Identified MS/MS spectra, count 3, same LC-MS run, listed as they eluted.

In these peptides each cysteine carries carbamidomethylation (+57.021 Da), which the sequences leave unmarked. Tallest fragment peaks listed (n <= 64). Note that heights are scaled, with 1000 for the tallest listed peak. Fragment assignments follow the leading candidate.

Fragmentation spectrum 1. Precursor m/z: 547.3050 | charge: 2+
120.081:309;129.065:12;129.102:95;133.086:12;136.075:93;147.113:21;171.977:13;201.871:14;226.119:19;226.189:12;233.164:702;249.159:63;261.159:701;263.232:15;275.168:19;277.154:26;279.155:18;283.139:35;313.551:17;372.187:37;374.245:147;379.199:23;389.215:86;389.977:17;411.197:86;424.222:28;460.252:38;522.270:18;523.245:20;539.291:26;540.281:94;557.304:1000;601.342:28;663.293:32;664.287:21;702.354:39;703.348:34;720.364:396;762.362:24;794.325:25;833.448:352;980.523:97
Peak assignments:
Imm-F 120.08
y1-H2O 129.10
Imm-Y 136.08
y1 147.11
a2 233.16
internal LY-CO 249.16
b2 261.16
y2 275.17
internal LY 277.15
y5(2+) 279.16
internal PAN 283.14
y3-NH3 372.19
b3 374.25
y3 389.22
internal PANQ 411.20
internal FLY 424.22
y4 460.25
y5-NH3 540.28
y5 557.30
y6-NH3 703.35
y6 720.36
y7 833.45
y8 980.52
Suggested sequence: IFLYPANQK, 0.99
Theoretical neutral mass: 1092.5968 Da
Protein: Fructose-1,6-bisphosphatase isozyme 2 (FBP2, O00757)
Neutral mass: 1092.595 Da

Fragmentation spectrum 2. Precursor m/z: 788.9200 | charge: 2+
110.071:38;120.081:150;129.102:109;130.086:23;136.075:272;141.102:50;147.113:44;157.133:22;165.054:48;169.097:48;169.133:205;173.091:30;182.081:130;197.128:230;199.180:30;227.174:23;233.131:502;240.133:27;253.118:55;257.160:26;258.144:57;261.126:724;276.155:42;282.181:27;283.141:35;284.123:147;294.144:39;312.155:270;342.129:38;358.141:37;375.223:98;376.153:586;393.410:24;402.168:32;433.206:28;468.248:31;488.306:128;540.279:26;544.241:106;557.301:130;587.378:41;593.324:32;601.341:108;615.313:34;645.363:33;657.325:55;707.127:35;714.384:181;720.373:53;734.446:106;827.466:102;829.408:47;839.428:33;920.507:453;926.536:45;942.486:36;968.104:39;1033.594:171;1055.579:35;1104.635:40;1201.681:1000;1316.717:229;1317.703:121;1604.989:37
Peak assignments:
Imm-F 120.08
y1-H2O 129.10
y1-NH3 130.09
internal PA-CO 141.10
y1 147.11
internal PA 169.10
b2-CH4SO 197.13
a2 233.13
y2-H2O 258.14
b2 261.13
y2 276.16
internal PAL 282.18
internal DPA 284.12
b3-CH4SO 312.16
b3-H2O 358.14
y3 375.22
b3 376.15
internal GEFV 433.21
internal PALGE 468.25
y4 488.31
b5 544.24
y5 587.38
b6-CH4SO 593.32
y11(2+) 601.34
internal PALGEF 615.31
b6 657.33
y6 734.45
y8 920.51
y9 1033.59
y10 1104.64
y11 1201.68
y12 1316.72
Suggested sequence: M[+15.9949]LDPALGEFVLVEK, 0.99
Theoretical neutral mass: 1575.8218 Da
Protein: Fructose-1,6-bisphosphatase isozyme 2 (FBP2, O00757)
Neutral mass: 1575.825 Da

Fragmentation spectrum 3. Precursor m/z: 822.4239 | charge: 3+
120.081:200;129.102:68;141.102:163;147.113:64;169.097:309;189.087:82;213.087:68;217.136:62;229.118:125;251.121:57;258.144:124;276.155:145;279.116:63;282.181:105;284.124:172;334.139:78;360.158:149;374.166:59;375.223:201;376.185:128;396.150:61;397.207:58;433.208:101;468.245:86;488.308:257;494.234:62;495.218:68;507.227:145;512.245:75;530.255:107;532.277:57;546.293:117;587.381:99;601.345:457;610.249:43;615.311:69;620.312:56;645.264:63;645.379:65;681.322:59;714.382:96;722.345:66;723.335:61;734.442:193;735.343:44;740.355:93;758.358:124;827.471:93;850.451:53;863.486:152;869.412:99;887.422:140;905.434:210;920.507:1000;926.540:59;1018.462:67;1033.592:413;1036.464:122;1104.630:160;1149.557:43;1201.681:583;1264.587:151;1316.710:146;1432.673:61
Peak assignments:
Imm-F 120.08
y1-H2O 129.10
internal PA-CO 141.10
y1 147.11
internal PA 169.10
b2 189.09
internal DP 213.09
internal DL 229.12
internal FM-CO 251.12
y2-H2O 258.14
y2 276.16
internal FM 279.12
internal PAL 282.18
internal DPA 284.12
internal GEF 334.14
internal MLD 360.16
b4 374.17
y3 375.22
internal DLF 376.19
internal LDPA 397.21
internal GEFV 433.21
internal PALGE 468.25
y4 488.31
internal DLFM 507.23
b6-H2O 512.25
b6 530.26
y5 587.38
y11(2+) 601.35
internal PALGEF 615.31
y6 734.44
b8-H2O 740.36
y7 863.49
b9-H2O 887.42
b9 905.43
y8 920.51
b10-H2O 1018.46
y9 1033.59
y10 1104.63
b11 1149.56
y11 1201.68
b12 1264.59
y12 1316.71
b14 1432.67
Suggested sequence: STGQGVDLFMLDPALGEFVLVEK, 0.99
Theoretical neutral mass: 2464.2560 Da
Protein: Fructose-1,6-bisphosphatase isozyme 2 (FBP2, O00757)
Neutral mass: 2464.250 Da

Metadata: Organism of origin: Homo sapiens. These are HCD spectra.